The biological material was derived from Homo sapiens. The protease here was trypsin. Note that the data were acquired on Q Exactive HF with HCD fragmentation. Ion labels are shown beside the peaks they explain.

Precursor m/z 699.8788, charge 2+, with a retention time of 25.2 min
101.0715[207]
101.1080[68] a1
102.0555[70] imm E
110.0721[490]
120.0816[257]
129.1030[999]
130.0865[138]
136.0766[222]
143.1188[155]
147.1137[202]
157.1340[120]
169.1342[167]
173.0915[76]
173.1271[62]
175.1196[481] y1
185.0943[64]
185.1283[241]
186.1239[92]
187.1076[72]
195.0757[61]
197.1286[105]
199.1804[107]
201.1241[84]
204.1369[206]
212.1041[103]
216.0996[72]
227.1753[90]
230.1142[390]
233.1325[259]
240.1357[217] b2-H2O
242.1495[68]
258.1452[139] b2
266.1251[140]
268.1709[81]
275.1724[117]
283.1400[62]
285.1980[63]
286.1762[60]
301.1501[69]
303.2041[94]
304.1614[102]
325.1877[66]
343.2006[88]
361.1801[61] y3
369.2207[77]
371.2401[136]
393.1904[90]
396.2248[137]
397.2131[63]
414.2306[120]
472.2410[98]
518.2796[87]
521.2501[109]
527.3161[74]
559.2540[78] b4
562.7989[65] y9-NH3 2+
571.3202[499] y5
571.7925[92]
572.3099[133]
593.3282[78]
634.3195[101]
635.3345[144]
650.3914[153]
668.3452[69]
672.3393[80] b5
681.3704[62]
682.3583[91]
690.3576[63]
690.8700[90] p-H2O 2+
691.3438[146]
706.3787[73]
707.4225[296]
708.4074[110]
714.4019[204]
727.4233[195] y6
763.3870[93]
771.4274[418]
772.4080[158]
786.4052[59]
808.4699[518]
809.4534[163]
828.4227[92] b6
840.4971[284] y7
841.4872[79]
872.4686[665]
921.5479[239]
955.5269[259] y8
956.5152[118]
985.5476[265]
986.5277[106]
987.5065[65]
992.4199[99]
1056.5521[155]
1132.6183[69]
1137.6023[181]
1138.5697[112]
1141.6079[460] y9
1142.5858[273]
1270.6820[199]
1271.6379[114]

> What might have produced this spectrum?
KEWDLK(+27.99)PIADR 90%

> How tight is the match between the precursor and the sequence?
From the calculated m/z, 699.8724, an error of +9.1 ppm follows.

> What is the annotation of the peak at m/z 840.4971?
The ion observed at m/z 840.4971 is y7. It represents the last 7 residues (LKPIADR), charge 1+.